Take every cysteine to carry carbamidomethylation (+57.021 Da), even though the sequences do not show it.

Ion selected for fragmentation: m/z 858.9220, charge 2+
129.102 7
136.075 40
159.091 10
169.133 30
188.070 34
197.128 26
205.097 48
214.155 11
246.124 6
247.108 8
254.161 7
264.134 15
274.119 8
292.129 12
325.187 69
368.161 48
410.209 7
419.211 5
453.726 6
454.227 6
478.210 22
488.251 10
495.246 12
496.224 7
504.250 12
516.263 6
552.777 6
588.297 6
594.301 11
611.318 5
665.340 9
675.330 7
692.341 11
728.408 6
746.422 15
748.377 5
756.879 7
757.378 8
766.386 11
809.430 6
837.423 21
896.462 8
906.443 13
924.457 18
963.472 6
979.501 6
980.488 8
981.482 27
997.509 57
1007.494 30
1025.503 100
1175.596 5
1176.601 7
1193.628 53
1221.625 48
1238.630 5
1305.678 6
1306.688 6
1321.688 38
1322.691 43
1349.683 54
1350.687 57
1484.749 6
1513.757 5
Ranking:
  RPPNEATASTPVQYW (0.99)
Formula: C77H113N21O24; Cleavages seen: 10 of 14; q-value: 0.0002; Species: Homo sapiens; Observed mass: 1715.829 Da
Fragment annotation:
129.102 7 none
136.075 40 immonium Y
159.091 10 immonium W
169.133 30 int(PV-CO)
188.070 34 none
197.128 26 int(PV)
205.097 48 y1
214.155 11 none
246.124 6 none
247.108 8 none
254.161 7 b2
264.134 15 int(QY-CO)
274.119 8 none
292.129 12 int(QY)
325.187 69 int(PVQ)
368.161 48 y2
410.209 7 b8-H2O^2
419.211 5 b8^2
453.726 6 b9-H2O^2
454.227 6 b9-H2O^2 isotope
478.210 22 y3-H2O
488.251 10 int(PVQY)
495.246 12 none
496.224 7 y3
504.250 12 b10-H2O^2
516.263 6 none
552.777 6 b11-H2O^2
588.297 6 none
594.301 11 b5
611.318 5 b12^2
665.340 9 b6
675.330 7 none
692.341 11 y5
728.408 6 none
746.422 15 none
748.377 5 b7-H2O
756.879 7 b14^2
757.378 8 b14^2 isotope
766.386 11 b7
809.430 6 a8
837.423 21 b8
896.462 8 a9
906.443 13 b9-H2O
924.457 18 b9
963.472 6 none
979.501 6 none
980.488 8 none
981.482 27 none
997.509 57 a10
1007.494 30 b10-H2O
1025.503 100 b10
1175.596 5 none
1176.601 7 none
1193.628 53 a12
1221.625 48 b12
1238.630 5 none
1305.678 6 none
1306.688 6 none
1321.688 38 a13
1322.691 43 a13 isotope
1349.683 54 b13
1350.687 57 b13 isotope
1484.749 6 none
1513.757 5 none

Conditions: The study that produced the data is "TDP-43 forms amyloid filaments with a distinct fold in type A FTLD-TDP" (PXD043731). Species: Homo sapiens. Protease: chymotrypsin. The instrument in this experiment was Orbitrap Eclipse; ions were fragmented by HCD.